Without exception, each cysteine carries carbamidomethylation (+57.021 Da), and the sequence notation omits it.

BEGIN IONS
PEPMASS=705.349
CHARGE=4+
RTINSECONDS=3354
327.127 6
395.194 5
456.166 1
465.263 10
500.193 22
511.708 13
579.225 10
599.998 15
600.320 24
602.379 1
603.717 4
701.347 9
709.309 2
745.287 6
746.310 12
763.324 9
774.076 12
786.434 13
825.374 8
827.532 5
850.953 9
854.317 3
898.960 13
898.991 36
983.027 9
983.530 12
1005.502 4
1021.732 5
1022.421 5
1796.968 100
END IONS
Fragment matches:
1796.968 → y16
898.991 → y16^2
983.027 → y18^2 +PA
854.317 → b7
511.708 → b9^2 +PA
983.530 → y18^2 isotope
Likeliest peptide: DFDHHDSPALEVFTEQPPSPLPKSK, probability 60%
Neutral mass: 2817.367 Da

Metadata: The proteins underwent trypsin digestion. Acquired on Q Exactive.